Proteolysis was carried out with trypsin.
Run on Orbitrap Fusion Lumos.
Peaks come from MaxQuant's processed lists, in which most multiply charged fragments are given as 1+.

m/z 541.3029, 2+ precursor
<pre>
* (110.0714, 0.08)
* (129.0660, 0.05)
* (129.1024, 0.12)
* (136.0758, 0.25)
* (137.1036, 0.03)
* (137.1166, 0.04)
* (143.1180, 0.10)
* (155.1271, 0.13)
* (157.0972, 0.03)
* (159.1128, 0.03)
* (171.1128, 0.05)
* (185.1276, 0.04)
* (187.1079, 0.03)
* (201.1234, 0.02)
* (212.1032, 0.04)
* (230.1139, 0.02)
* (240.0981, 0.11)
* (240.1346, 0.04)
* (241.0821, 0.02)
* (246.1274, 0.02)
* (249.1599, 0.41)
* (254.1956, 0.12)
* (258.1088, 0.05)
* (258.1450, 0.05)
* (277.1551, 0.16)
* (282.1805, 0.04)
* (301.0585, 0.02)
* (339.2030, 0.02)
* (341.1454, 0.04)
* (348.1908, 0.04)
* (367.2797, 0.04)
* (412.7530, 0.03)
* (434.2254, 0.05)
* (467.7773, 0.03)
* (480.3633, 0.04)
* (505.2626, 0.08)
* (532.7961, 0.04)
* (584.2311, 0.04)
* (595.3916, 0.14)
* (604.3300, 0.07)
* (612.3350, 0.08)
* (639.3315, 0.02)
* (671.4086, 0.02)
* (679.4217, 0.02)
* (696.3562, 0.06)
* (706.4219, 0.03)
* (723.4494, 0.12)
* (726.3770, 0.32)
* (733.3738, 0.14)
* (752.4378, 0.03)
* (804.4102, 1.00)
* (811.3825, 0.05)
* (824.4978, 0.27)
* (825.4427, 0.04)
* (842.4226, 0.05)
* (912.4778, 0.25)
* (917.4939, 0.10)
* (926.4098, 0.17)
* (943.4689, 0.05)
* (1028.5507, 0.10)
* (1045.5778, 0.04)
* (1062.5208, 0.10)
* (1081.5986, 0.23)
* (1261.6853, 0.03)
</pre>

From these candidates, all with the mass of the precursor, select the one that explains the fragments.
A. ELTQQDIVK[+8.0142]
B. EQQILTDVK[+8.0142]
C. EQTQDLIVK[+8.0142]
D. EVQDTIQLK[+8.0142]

Answer: C

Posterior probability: 99%
Identified fragments:
137.12,y_1-H2O+
155.13,y_1+
230.11,a_2+
240.10,b_2-H2O+
241.08,b_2-NH3+
254.20,y_2+
258.11,b_2+
341.15,b_3-H2O+
367.28,y_3+
412.75,y_7++
467.78,y_8-H2O++
480.36,y_4+
584.23,b_5-H2O+
595.39,y_5+
706.42,y_6-NH3+
723.45,y_6+
811.38,b_7-NH3+
824.50,y_7+
1081.60,precursor+